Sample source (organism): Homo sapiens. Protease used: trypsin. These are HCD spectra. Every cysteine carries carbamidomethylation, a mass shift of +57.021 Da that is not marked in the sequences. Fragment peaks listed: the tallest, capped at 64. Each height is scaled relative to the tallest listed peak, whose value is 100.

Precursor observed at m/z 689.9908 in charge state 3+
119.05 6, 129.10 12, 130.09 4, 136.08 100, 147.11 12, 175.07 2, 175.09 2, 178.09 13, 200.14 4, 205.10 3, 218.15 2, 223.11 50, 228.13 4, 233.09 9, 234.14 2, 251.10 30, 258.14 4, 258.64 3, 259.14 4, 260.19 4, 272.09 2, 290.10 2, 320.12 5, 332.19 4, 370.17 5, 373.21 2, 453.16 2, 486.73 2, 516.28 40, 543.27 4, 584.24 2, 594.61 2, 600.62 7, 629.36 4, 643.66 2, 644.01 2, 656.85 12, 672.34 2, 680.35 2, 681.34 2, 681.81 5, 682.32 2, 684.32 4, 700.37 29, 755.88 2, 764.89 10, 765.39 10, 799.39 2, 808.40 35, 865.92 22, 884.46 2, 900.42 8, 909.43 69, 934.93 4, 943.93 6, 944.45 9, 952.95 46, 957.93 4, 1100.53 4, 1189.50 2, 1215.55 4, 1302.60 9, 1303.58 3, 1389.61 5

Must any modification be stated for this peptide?
No modifications to list.

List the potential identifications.
YSSDSESPRGTGSGALPSGQK
Reliability: 99%
Runners-up: none

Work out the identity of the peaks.
y1-H2O 129.10 | y1-NH3 130.09 | Y immonium 136.08 | y1 147.11 | internal-SS 175.07 | a2 223.11 | b2-H2O 233.09 | b2 251.10 | y2-NH3 258.14 | y5^2+ 258.64 | internal-SSD-H2O 272.09 | internal-SSD 290.10 | b3-H2O 320.12 | y3 332.19 | internal-PSGQ 370.17 | b4 453.16 | y5 516.28 | y6 629.36 | y14^2+ 656.85 | precursor-NH3^3+ 684.32 | y15^2+ 700.37 | y16-H2O^2+ 755.88 | y16^2+ 764.89 | y16^2+ iso1 765.39 | y17-H2O^2+ 799.39 | y17^2+ 808.40 | y18^2+ 865.92 | y10-NH3 884.46 | y19-H2O^2+ 900.42 | y19^2+ 909.43 | y20^2+ 952.95

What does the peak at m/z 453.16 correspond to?
Peak at m/z 453.16, assigned b4: the first 4 residues (YSSD), charge 1+.